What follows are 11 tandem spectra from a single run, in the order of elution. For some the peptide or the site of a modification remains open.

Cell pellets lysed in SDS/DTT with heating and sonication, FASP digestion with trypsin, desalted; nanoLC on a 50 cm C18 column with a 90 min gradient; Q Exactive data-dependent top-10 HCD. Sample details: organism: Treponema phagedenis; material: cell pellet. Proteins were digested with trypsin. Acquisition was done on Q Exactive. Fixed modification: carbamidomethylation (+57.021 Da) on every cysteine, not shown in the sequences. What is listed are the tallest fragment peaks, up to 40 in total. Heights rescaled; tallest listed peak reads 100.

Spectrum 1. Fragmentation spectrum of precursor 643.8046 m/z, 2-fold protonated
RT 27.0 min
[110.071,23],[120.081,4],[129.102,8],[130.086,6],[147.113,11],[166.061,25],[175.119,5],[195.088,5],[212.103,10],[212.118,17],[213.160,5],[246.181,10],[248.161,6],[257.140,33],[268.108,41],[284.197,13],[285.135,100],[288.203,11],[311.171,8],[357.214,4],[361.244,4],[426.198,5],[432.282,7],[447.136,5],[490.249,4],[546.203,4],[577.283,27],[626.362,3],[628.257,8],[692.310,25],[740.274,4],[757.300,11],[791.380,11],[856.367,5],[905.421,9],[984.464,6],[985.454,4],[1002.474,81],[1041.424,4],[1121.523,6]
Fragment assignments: 110.071 [imm H], 120.081 [imm F], 129.102 [y1-H2O], 130.086 [y1-NH3], 147.113 [y1], 212.103 [int. PN], 246.181 [y2], 257.140 [a2], 285.135 [b2], 311.171 [int. PNV], 357.214 [y3-H2O], 426.198 [int. PNVN[Deamidated]], 447.136 [int. N[Deamidated]SDE], 490.249 [y4], 577.283 [y5], 628.257 [int. PNVN[Deamidated]SD], 692.310 [y6], 791.380 [y7], 905.421 [y8], 984.464 [y9-H2O], 985.454 [y9-NH3], 1002.474 [y9], 1041.424 [b9], 1121.523 [y10-H2O]
Top hit: FHPNVN[Deamidated]SDEVK
How sure: near certain
Could also be: none
Cleavages seen: 8 of 10

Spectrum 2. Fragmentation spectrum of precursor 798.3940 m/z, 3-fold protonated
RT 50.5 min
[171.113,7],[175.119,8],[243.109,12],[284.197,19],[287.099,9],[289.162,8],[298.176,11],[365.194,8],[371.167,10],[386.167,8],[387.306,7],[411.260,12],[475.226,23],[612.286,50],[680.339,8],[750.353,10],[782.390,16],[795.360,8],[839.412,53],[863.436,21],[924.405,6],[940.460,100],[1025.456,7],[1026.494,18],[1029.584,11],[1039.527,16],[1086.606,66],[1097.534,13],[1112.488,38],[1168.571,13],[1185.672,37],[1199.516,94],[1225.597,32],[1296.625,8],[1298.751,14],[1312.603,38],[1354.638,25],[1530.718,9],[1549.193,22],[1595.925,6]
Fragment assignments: 171.113 [int. GI], 175.119 [y1], 287.099 [b3], 289.162 [y2], 365.194 [int. INH], 386.167 [b4], 475.226 [y4], 612.286 [y5], 750.353 [b7], 782.390 [y7], 839.412 [y8], 863.436 [b8], 940.460 [y9], 1026.494 [b9], 1039.527 [y10], 1097.534 [b10], 1168.571 [b11], 1225.597 [b12], 1296.625 [y13], 1354.638 [b13], 1530.718 [y15]
Top hit: N[Deamidated]GNVINHLYAAGEVTGGIHGENR
How sure: likely
Could also be: NGN[Deamidated]VINHLYAAGEVTGGIHGENR, long shot

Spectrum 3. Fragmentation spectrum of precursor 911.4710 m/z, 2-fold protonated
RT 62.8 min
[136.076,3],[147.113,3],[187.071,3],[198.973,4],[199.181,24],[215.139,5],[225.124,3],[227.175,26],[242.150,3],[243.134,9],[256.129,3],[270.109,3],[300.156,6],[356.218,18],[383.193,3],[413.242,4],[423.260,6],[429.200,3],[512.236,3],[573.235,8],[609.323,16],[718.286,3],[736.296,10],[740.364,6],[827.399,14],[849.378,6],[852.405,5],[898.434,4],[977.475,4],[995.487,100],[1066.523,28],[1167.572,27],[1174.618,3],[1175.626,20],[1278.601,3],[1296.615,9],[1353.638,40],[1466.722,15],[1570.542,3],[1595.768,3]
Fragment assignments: 136.076 [imm Y], 147.113 [y1], 187.071 [int. GE], 199.181 [a2], 215.139 [int. LQ[Deamidated]-CO], 227.175 [b2], 243.134 [int. LQ[Deamidated]], 256.129 [int. PAS], 300.156 [int. Q[Deamidated]LG], 356.218 [b3], 413.242 [int. LQ[Deamidated]LG], 423.260 [y3], 429.200 [int. Q[Deamidated]LGE], 573.235 [int. PASMGE], 609.323 [y5], 740.364 [y6], 827.399 [y7], 898.434 [y8], 977.475 [y9-H2O], 995.487 [y9], 1066.523 [y10], 1167.572 [y11], 1278.601 [y12-H2O], 1296.615 [y12], 1353.638 [y13], 1466.722 [y14], 1595.768 [y15]
Top hit: ILQ[Deamidated]LGETAPASMGEYLK
How sure: near certain
Could also be: none
Cleavages seen: 13 of 16

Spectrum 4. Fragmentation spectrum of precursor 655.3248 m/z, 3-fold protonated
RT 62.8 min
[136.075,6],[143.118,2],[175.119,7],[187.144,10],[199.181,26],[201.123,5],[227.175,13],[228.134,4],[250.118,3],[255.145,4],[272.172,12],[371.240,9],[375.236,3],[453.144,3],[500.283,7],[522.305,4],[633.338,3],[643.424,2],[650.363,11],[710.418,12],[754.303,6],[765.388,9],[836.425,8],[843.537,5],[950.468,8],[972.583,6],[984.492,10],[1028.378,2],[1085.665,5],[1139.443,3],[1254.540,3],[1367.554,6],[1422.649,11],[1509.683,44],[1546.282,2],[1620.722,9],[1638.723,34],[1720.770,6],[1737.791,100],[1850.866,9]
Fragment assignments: 175.119 [y1], 199.181 [a2], 227.175 [b2], 255.145 [y2-NH3], 272.172 [y2], 371.240 [y3], 500.283 [y4], 710.418 [y6], 984.492 [y8], 1254.540 [b11], 1422.649 [y12], 1509.683 [y13], 1620.722 [y14-H2O], 1638.723 [y14], 1720.770 [y15-NH3], 1737.791 [y15], 1850.866 [y16]
Top hit: LIVESGLMDCNPIEVPR plus a sodium ion in place of a proton (+21.982 Da), site not determined
How sure: very likely
Could also be: none

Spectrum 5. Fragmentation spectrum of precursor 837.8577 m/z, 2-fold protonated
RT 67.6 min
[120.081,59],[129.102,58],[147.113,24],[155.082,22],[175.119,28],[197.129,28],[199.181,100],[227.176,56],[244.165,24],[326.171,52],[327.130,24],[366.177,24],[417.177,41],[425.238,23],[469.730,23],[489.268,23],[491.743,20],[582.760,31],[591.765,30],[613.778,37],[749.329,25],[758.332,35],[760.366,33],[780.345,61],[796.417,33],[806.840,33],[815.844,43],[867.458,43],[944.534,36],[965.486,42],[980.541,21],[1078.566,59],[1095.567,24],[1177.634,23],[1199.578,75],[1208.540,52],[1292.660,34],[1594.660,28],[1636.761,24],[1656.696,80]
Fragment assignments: 120.081 [imm F], 175.119 [y1], 780.345 [y13++], 944.534 [y8]
Top hit: DFADEDIWGIQTAR + a calcium ion in place of two protons (+37.947 Da) (site open)
How sure: long shot
Could also be: none

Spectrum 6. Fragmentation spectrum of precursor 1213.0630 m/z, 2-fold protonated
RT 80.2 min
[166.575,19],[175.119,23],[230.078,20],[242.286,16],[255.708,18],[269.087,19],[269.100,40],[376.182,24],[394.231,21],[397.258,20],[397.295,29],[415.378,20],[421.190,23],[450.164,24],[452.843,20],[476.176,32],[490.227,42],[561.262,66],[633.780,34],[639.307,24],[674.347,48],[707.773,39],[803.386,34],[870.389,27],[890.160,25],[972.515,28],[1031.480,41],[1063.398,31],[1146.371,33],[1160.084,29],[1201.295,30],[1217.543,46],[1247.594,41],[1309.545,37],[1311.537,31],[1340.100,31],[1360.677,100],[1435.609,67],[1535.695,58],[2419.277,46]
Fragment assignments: 376.182 [y3], 450.164 [b4], 490.227 [y4], 561.262 [y5], 674.347 [y6], 803.386 [y7], 1247.594 [y11], 1360.677 [y12]
Top hit: YGDNATDNTIIMEAIELANNN[Deamidated]K
How sure: toss-up
Could also be: YGDNATDNTIIMEAIELANN[Deamidated]NK, long shot

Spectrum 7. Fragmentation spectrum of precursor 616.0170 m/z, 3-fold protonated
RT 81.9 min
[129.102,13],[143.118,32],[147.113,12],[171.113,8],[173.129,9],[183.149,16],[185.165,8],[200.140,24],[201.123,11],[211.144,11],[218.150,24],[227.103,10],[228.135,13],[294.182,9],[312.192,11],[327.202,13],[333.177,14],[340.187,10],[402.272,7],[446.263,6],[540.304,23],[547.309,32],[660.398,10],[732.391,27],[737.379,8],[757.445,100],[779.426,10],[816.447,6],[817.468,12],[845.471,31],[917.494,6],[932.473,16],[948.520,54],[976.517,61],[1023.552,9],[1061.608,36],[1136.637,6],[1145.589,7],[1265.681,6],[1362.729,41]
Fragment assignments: 129.102 [y1-H2O], 143.118 [a2], 147.113 [y1], 171.113 [b2], 183.149 [int. LP-CO], 200.140 [y2-H2O], 201.123 [y2-NH3], 211.144 [int. LP], 218.150 [y2], 294.182 [int. PLT-H2O], 312.192 [int. PLT], 333.177 [y3], 446.263 [y4], 540.304 [int. PLTID], 547.309 [y5], 660.398 [y6], 732.391 [b7], 757.445 [y7], 779.426 [y14-NH3++], 845.471 [b8], 948.520 [a9], 976.517 [b9], 1265.681 [y11], 1362.729 [y12]
Top hit: GITVLPEIMIPLTIDAK with a sodium ion in place of a proton (+21.982 Da); the site is not settled
How sure: very likely
Could also be: none

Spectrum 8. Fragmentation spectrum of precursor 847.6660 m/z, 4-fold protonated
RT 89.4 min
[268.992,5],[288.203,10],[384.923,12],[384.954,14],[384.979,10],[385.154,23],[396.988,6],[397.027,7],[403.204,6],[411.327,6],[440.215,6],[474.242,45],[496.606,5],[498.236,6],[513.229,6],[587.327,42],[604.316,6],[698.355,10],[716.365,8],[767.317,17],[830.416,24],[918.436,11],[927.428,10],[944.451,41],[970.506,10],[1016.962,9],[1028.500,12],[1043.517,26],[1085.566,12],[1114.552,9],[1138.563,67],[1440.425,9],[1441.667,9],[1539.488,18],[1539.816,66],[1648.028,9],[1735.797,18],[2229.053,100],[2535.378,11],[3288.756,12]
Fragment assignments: 403.204 [y3], 440.215 [int. IYY], 474.242 [y4], 587.327 [y5], 698.355 [y6-H2O], 716.365 [y6], 830.416 [y7], 927.428 [y8-NH3], 944.451 [y8], 1016.962 [y17++], 1028.500 [b10-H2O], 1043.517 [y9], 1114.552 [y10], 1735.797 [b16], 2229.053 [y19]
Top hit: TINLDDAVFGLPVNEDVIYYAVNNELANNR and a sodium ion in place of a proton (+21.982 Da), position not fixed by the fragments
How sure: toss-up
Could also be: none

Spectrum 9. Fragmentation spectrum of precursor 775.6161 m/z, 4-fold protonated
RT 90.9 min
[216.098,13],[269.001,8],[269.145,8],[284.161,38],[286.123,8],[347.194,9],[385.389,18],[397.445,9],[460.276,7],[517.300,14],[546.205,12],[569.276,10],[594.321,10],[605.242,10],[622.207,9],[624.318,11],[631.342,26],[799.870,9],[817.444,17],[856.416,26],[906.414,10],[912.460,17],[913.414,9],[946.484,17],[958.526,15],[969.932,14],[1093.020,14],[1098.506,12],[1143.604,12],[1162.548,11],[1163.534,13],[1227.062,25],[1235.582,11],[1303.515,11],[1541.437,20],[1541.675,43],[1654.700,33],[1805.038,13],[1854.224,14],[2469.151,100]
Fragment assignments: 216.098 [b3], 284.161 [int. PVS], 286.123 [int. MPG], 347.194 [y3], 460.276 [y4], 517.300 [y5], 569.276 [int. PVSMPG], 631.342 [y6], 817.444 [y8], 946.484 [y9], 1093.020 [y20++], 1227.062 [y23-NH3++], 1235.582 [y23++], 1654.700 [b16]
Top hit: SGAPVSMPGMMETILNLGLTDESVNGLAEK, carrying a calcium ion in place of two protons (+37.947 Da) at an undetermined site
How sure: toss-up
Could also be: none

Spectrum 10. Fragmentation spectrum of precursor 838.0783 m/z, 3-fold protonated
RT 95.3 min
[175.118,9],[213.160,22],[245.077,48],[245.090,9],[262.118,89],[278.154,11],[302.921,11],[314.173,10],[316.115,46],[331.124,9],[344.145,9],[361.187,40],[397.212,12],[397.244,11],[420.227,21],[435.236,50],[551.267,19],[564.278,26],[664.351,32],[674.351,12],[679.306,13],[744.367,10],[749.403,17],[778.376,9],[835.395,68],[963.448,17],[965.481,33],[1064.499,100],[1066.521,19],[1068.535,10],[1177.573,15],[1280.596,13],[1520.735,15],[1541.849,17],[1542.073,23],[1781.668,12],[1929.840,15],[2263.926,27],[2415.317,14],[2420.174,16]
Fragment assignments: 175.118 [y1], 245.077 [b2], 316.115 [b3], 344.145 [int. IDD], 435.236 [y3], 564.278 [y4], 679.306 [y5], 778.376 [y6], 835.395 [y7], 963.448 [y8], 1064.499 [y9], 1177.573 [y10], 1520.735 [y13]
Top hit: DEAYIGVMIDDLITQGVDEPYR
How sure: very likely
Could also be: none
Cleavages seen: 12 of 21

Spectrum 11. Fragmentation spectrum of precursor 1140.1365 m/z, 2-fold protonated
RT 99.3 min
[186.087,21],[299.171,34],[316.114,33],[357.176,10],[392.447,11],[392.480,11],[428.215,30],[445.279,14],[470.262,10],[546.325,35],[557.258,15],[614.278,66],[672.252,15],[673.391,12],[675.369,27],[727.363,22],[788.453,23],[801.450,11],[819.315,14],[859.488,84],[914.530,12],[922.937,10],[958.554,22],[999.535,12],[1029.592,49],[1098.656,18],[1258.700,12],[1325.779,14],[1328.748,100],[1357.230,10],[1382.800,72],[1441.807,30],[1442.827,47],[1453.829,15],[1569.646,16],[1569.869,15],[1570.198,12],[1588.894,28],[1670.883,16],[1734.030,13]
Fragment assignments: 186.087 [b2], 299.171 [b3], 316.114 [int. EEG], 428.215 [b4], 557.258 [b5], 614.278 [b6], 673.391 [y7], 727.363 [b7], 801.450 [y8], 914.530 [y9], 1098.656 [y11], 1325.779 [y14], 1382.800 [y15], 1453.829 [y16]
Top hit: [Carbamyl]-AAIEEGIVAGGGLALIQAAAALEK
How sure: very likely
Could also be: none
Cleavages seen: 13 of 23